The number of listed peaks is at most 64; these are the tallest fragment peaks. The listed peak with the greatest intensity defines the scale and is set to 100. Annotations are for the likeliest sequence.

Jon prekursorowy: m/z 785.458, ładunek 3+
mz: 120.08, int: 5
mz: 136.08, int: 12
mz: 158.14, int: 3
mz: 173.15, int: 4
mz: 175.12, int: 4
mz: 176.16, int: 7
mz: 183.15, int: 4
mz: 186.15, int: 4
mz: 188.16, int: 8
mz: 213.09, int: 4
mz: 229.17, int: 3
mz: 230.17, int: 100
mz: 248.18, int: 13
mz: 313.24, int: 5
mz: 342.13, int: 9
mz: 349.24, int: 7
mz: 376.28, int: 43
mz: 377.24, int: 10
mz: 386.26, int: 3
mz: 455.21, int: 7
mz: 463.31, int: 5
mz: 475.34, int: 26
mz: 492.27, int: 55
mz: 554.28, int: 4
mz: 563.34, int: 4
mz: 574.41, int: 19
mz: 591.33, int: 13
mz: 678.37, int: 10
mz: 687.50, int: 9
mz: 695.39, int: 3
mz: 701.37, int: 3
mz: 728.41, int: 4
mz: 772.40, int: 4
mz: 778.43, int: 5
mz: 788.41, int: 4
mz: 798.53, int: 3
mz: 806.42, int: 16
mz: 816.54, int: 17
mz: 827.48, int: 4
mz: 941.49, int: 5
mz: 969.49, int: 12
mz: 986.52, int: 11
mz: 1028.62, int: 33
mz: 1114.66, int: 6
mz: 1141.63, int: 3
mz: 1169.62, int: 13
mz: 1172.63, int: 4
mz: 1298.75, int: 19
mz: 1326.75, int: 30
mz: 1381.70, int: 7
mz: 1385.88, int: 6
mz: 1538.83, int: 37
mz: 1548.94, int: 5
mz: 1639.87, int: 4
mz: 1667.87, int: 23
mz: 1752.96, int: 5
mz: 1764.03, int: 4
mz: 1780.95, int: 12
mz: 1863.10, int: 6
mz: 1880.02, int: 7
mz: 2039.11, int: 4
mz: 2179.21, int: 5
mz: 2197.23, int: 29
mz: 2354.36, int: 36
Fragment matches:
120.08 → immonium F
136.08 → immonium Y
213.09 → int PN(+0.98)
230.17 → intact tag
342.13 → int PN(+0.98)E
349.24 → a1
376.28 → y1
377.24 → b1
455.21 → int PN(+0.98)EI
475.34 → y2
492.27 → b2
554.28 → int PN(+0.98)EIV
563.34 → a3
574.41 → y3
591.33 → b3
678.37 → b4
687.50 → y4
778.43 → a5
788.41 → b5-H2O
798.53 → y5-H2O
806.42 → b5
816.54 → y5
941.49 → a6
969.49 → b6
1028.62 → y7
1298.75 → a7
1326.75 → b7
1385.88 → y8
1538.83 → b9
1548.94 → y9
1639.87 → a10
1667.87 → b10
1752.96 → a11
1764.03 → y11
1780.95 → b11
1863.10 → y12
1880.02 → b12
2354.36 → precursor
Matches:
1) (+229.16)-FDVSQYK(+229.16)PN(+0.98)EIVVK(+229.16), probability 99%
Explained intensity: 79%; Order not fixed by the main ion series: P8-N9

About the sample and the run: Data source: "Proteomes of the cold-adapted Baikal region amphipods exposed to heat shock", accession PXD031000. Conditions of this sample: organism: Eulimnogammarus cyaneus; material: whole body; mixed conditions: heat shock (24.6 °C, 24 h), control 6 °C before and after exposition, pooled reference. Cleavage enzyme: trypsin. Mass spectrometer used: Q Exactive. Fragments with a clear isotope pattern were recalculated as singly charged ions.